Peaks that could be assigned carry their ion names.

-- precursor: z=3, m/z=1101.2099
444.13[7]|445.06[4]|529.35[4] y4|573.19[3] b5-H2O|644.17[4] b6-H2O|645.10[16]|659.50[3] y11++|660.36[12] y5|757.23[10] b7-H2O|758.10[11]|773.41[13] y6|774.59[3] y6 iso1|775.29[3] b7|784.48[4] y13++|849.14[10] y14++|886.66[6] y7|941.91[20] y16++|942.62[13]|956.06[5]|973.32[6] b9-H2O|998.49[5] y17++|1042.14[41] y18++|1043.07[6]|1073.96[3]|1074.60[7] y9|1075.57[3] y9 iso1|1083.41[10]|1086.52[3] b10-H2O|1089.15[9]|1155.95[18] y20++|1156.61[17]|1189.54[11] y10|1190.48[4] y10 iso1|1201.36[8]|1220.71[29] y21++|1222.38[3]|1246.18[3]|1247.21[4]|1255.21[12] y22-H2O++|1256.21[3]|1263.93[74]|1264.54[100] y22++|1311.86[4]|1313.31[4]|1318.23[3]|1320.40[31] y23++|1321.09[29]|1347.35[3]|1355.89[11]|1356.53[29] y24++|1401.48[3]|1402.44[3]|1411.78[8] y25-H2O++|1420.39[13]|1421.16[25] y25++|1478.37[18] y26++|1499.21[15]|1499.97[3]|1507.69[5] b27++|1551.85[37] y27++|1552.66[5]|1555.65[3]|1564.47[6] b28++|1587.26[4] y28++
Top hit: QAFDEAISELDSLGEESYKDSTLIMQLLR 99%
Mods: none | Chemical formula: C143H229N35O52S | Calculated mass: 3300.6072 Da | Mass error: +0.2 ppm | Share of listed intensity explained: 63% | Backbone bonds with an ion: 23 of 28 | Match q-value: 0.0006 | Protein: 14-3-3-like protein GF14-D (GF14D, Q2R2W2) | Species: Oryza sativa | Precursor neutral mass: 3300.608 Da | Stretches of unproven order: L10-D11, G14-E15, S17-Y18, S21-T22, Q26-L27

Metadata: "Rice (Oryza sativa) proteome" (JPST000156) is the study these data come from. Species of origin: Oryza sativa. Sample details: material: undifferentiated cultured cells; extract: tryptic digest. Enzymatic digestion was performed using trypsin. The instrument in this experiment was LTQ Orbitrap. Fragment m/z values are accurate only to about 0.5.